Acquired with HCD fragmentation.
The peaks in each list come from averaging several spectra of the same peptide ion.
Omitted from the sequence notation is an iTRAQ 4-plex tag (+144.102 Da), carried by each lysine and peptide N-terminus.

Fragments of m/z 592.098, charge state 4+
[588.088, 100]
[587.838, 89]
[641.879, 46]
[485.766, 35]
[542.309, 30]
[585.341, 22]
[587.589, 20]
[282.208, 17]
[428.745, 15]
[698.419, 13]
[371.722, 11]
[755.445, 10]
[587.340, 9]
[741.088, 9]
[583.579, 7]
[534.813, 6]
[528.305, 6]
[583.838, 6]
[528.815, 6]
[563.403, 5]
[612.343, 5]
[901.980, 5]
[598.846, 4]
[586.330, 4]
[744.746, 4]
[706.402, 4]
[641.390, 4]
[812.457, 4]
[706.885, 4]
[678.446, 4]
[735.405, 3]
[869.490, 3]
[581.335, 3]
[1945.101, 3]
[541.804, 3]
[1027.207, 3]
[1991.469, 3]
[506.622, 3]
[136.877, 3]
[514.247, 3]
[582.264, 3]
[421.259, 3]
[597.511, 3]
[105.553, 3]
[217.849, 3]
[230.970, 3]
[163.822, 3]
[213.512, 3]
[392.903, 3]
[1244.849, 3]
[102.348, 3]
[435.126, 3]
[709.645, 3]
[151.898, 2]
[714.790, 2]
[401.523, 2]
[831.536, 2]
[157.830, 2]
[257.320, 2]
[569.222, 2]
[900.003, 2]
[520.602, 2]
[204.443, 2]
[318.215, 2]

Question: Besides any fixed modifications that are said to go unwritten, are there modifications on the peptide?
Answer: The answer is no.

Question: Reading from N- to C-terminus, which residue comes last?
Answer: Lysine, i.e. K.

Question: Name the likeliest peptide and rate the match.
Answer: KNPNNNIITNIYDKK (99%)

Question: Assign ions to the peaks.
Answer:
282.208  y2^2+
371.722  b4^2+
421.259  y4^2+
428.745  b5^2+
485.766  b6^2+
534.813  y6^2+
542.309  b7^2+
563.403  y2
585.341  y7^2+
587.589  precursor-H2O^4+
587.838  precursor-NH3^4+
588.088  precursor-NH3^4+ M+1
598.846  b8^2+
612.343  y13^3+
641.879  y8^2+
678.446  y3
698.419  y9^2+
706.402  b10^2+
755.445  y10^2+
812.457  y11^2+
869.490  y12^2+
901.980  b13^2+

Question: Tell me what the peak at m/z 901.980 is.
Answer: Peak m/z 901.980 -> b13^2+: the first 13 residues (KNPNNNIITNIYD), charge 2+.

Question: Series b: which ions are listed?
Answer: b4, b5, b6, b7, b8, b10 and b13.

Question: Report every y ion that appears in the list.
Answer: y2, y3, y4, y6, y7, y8, y9, y10, y11, y12 and y13.